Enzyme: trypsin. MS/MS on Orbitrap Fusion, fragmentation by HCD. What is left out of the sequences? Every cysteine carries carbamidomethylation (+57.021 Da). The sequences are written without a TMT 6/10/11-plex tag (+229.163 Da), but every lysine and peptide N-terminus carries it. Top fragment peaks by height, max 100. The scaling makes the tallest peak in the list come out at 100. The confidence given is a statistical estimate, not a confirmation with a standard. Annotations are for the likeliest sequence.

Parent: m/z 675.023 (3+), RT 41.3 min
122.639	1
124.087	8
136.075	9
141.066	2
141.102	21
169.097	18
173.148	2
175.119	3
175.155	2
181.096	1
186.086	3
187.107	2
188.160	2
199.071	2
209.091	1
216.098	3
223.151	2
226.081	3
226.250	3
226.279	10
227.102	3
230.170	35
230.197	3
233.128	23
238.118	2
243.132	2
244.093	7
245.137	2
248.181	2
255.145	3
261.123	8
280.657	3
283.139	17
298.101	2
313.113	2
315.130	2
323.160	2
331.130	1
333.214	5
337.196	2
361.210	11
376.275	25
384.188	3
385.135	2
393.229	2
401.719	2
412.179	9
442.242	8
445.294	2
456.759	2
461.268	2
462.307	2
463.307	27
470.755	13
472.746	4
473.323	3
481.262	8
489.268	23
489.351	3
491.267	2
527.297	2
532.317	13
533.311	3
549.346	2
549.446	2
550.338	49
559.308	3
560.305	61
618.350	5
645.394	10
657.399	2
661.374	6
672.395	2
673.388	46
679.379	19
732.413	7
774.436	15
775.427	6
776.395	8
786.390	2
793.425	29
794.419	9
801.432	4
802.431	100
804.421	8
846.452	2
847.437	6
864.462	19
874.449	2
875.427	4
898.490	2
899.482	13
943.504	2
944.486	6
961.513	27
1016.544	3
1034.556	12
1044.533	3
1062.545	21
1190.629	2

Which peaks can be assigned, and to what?
376.275 -> y1 | 463.307 -> y2 | 550.338 -> y3 | 679.379 -> y4 | 793.425 -> y5 | 864.462 -> y6 | 961.513 -> y7 | 481.262 -> y7(2+) | 361.210 -> b1 | 489.268 -> b2 | 560.305 -> b3 | 673.388 -> b4 | 802.431 -> b5 | 899.482 -> b6 | 1062.545 -> b7 | 445.294 -> y2-18 | 223.151 -> y2-18(2+) | 533.311 -> y3-17 | 661.374 -> y4-18 | 776.395 -> y5-17 | 846.452 -> y6-18 | 847.437 -> y6-17 | 943.504 -> y7-18 | 944.486 -> y7-17 | 472.746 -> y7-17(2+) | 1044.533 -> b7-18 | 333.214 -> a1 | 461.268 -> a2 | 645.394 -> a4 | 774.436 -> a5 | 1034.556 -> a7 | 141.102 -> int. PA-28 | 169.097 -> int. PA | 186.086 -> int. AN | 209.091 -> int. EP-18 | 216.098 -> int. NE-28 | 226.081 -> int. NE-18 | 227.102 -> int. EP | 233.128 -> int. PY-28 | 243.132 -> int. LE | 244.093 -> int. NE | 261.123 -> int. PY | 283.139 -> int. PAN | 315.130 -> int. ANE | 412.179 -> int. PANE | 136.075 -> immonium Y | 230.170 -> intact tag

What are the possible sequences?
MQALEPYPANESSK
Confidence: firm, 99%
Could also be: nothing close